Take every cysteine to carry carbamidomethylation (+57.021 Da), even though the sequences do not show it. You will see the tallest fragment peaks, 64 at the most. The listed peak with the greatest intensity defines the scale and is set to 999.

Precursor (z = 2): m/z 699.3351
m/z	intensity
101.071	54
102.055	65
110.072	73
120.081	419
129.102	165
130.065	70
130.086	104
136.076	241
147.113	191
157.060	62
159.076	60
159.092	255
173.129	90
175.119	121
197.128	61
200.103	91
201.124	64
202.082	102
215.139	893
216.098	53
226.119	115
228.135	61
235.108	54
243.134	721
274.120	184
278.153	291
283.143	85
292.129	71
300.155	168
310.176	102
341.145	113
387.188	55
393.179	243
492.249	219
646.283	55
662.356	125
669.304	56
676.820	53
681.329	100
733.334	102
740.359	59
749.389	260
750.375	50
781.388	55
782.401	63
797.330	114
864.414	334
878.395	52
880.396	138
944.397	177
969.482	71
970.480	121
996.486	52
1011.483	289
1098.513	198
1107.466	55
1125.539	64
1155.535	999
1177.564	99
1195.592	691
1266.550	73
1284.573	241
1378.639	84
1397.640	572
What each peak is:
102.06  imm(E)
120.08  imm(F)
129.10  y1-H2O
130.09  y1-NH3
147.11  y1
215.14  a2
235.11  int(SF)
243.13  b2
274.12  int(GSF-H2O)
278.15  y2
292.13  int(GSF)
300.16  b3
387.19  b4
393.18  y3
492.25  y4
662.36  y6
749.39  y7
864.41  y8
1011.48  y9
1098.51  y10
1155.54  y11
1284.57  y12
Proposed sequence: IEGSFDSGIVDMK (confidence 0.99)
Modifications: none
Formula: C60H96N14O22S
Intensity explained: 57%
Bond coverage: 11 of 12
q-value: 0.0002
Observed mass: 1396.656 Da
Residues whose order the peaks leave open: G8-I9

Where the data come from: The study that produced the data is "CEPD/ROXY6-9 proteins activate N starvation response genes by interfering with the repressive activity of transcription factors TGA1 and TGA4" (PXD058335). Species: Arabidopsis thaliana. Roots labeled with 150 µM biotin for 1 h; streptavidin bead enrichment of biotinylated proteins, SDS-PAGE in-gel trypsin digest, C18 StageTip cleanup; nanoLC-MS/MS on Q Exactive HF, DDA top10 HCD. Experimental condition: strain: Col-0; material: root; treatment: biotin 150 µM, 1 h; extract: streptavidin pull-down of biotinylated proteins. Protease: trypsin. Mass spectrometer used: Q Exactive HF. Note that fragments of known charge are reported as if singly charged.